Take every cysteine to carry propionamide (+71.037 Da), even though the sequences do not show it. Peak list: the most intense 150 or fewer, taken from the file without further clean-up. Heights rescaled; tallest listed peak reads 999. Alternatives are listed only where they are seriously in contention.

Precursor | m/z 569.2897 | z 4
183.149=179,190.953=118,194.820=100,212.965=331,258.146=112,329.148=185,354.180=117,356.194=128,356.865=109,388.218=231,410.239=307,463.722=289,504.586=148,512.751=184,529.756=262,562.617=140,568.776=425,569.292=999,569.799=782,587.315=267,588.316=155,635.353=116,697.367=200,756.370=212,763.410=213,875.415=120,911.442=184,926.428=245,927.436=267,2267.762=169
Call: APLQPQQPPATSPGSGDEKPSGK
Confidence: 60%
Assigned peaks:
569.292  parent++++
410.239  b4+
529.756  y11++
388.218  y4+
763.410  b7+
756.370  y16++
329.148  internal SPGS
504.586  y16+++
875.415  y18-H2O++
635.353  b6+

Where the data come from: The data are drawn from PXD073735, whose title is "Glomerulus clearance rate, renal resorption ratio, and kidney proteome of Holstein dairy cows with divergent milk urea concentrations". Taxon: Bos taurus. The sample: strain: German Holstein; material: kidney cortex and medulla; medium: total mixed ration, 15% crude protein. Protease used: trypsin. The spectra were recorded on Q Exactive HF.